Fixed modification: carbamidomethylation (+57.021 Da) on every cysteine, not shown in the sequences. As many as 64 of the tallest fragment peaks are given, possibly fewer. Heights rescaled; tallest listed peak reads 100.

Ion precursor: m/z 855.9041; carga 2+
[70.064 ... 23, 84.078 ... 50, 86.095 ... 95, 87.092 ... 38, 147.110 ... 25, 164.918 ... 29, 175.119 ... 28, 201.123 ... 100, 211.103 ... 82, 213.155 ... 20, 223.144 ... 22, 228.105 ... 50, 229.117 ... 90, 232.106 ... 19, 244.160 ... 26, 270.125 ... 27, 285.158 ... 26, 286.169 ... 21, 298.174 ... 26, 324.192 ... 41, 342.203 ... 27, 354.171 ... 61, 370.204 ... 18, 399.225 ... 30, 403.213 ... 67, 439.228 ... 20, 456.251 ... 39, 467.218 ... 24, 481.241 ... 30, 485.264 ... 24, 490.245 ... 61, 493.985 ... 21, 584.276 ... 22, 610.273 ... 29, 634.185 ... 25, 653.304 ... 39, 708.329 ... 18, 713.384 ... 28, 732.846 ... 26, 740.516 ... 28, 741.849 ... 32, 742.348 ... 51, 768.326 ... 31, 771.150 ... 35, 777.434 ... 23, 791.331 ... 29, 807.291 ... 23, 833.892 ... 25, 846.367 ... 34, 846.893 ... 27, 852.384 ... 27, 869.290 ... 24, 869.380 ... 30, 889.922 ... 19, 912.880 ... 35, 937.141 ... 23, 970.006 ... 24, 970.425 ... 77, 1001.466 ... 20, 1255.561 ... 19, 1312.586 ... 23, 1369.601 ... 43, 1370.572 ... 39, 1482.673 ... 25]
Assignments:
* 175.119 = y1
* 403.213 = y3
* 490.245 = y4
* 653.304 = y5
* 768.326 = y6
* 869.380 = y7
* 970.425 = y8
* 1255.561 = y11
* 1312.586 = y12
* 1369.601 = y13
* 1482.673 = y14
* 741.849 = y14(2+)
* 229.117 = b2
* 342.203 = b3
* 399.225 = b4
* 456.251 = b5
* 732.846 = y14-H2O(2+)
* 324.192 = b3-H2O
* 610.273 = b7-H2O
* 201.123 = a2
* 846.893 = precursor-H2O(2+)
* 70.064 = P immonium
* 86.095 = L/I immonium
* 742.348 = y14(2+) M+1
Leading candidate: EVLGGN(deam)GITTDYSPMR
How sure: good, 95%
Modified residues: deamidation on N6
Formula: C72H115N19O27S
Monoisotopic mass: 1709.7931 Da
Precursor error: +0.3 ppm
Explained intensity: 48%
Bonds covered: 11 of 15
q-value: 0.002
Protein's organism: Haloferax mediterranei
Precursor neutral mass: 1709.794 Da
Order not shown by the fragments: E1-V2, N6-I8, P14-M15

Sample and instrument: Origin (species): Haloferax mediterranei ATCC 33500. Experimental condition: strain: R-4 (ATCC 33500); material: membrane fraction (detergent micelles); genotype: wild type; treatment: anaerobic with 50 mM nitrate (denitrifying); time: 6 days anaerobic incubation; medium: 20% salt water with 0.5% yeast extract; extract: Triton X-100 solubilised membrane proteins; method: reversed-phase peptide LC, positive ESI QTOF, Auto MS/MS. The enzyme used for digestion was trypsin. Note that fragmentation was by CID.